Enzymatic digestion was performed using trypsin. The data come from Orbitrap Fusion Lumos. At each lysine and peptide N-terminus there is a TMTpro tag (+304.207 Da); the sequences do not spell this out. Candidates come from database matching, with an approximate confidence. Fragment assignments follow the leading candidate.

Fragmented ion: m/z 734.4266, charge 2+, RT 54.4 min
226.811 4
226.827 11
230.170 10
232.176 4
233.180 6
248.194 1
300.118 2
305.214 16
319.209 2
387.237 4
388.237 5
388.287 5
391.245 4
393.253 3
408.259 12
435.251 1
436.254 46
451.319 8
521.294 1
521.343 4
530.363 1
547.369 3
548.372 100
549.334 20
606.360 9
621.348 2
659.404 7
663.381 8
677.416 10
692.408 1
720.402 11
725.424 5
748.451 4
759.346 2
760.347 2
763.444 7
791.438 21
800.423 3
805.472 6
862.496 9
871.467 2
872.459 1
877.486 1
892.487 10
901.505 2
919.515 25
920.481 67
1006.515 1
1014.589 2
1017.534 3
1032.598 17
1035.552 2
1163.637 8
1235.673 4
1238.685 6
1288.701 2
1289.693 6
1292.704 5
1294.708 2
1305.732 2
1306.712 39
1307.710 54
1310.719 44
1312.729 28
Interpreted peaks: 451.319: y1 +K, 548.372: y2 +P, 677.416: y3 +E, 748.451: y4 +A, 805.472: y5 +G, 862.496: y6 +G, 919.515: y7 +G, 1032.598: y8 +L, 436.254: b1 +M, 549.334: b2 +L, 606.360: b3 +G, 663.381: b4 +G, 720.402: b5 +G, 791.438: b6 +A, 920.481: b7 +E, 1017.534: b8 +P, 530.363: y2-H2O, 659.404: y3-H2O, 901.505: y7-H2O, 1014.589: y8-H2O, 408.259: a1, 521.343: a2, 692.408: a5, 763.444: a6, 892.487: a7, 725.424: prec-H2O²⁺, 305.214: whole tag
Proposed peptides: {"MLGGGAEPK": "almost certain"}
PTMs: only the fixed ones
Chemical formula: C52[13C]14H112N12[15N]4O18S
Calculated monoisotopic mass: 1466.8412 Da
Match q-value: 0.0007
Source protein: Citrate synthase (citZ, Q6MQB4)
Organism: Bdellovibrio bacteriovorus